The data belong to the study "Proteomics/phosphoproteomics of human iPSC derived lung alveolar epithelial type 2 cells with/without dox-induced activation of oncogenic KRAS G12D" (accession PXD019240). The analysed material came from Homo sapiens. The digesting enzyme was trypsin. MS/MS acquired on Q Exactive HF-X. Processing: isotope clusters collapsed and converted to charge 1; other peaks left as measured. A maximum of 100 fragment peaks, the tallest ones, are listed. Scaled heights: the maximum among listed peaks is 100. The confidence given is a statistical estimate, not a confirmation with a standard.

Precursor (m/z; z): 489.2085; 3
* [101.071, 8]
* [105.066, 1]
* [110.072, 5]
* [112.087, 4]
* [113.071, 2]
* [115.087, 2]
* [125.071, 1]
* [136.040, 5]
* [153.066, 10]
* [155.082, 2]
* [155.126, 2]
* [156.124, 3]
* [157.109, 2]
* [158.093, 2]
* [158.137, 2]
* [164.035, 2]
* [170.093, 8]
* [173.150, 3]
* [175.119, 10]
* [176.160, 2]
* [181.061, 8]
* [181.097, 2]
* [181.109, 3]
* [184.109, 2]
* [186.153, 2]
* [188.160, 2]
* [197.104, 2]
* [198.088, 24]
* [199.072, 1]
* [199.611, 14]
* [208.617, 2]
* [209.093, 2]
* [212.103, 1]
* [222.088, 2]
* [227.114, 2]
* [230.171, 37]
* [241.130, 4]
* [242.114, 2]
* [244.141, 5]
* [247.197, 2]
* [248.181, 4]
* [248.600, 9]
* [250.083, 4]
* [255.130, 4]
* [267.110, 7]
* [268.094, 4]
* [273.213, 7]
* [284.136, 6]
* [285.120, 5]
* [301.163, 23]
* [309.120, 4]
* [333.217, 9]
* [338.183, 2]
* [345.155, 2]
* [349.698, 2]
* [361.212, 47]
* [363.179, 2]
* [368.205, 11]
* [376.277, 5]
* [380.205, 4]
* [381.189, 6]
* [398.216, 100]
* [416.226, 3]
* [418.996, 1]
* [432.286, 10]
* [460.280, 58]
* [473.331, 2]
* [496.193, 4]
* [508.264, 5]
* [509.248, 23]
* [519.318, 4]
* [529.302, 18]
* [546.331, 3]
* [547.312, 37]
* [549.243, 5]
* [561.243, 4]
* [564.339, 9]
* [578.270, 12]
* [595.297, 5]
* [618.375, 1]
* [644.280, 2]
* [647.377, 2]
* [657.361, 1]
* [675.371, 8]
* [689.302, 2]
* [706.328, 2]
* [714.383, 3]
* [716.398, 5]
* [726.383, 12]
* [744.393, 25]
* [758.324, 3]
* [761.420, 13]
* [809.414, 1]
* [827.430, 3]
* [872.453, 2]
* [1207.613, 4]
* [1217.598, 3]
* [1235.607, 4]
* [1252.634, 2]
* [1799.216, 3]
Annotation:
Imm-Q	101.07
Imm-R-17	112.09
internal PG	155.08
y1-18	157.11
y1-17	158.09
y1	175.12
y4-98^2+	199.61
cleaved tag	230.17
y2-98	244.14
y4^2+	248.60
y3-98	301.16
a1	333.22
b1	361.21
y4-98	398.22
a2	432.29
b2	460.28
y4	496.19
a3	519.32
b3-18	529.30
b3	547.31
a4	647.38
b4-18	657.36
b4	675.37
b5-98	744.39
b6-98	872.45
Rank 1: (tmt)-MVSQS(ph)QPGS(ph)R - confident
Modifications: a TMT 6/10/11-plex tag on the N-terminus, phosphorylation on S5 and phosphorylation on S9
Formula: C50[13C]4H95N16[15N]O24P2S
Theoretical neutral mass: 1464.6036 Da
Share of listed intensity explained: 58%
Cleavages seen: 6 of 9
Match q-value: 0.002
Organism: Homo sapiens
Observed mass: 1464.604 Da
Residues whose order the peaks leave open: S5-Q6, P7-S9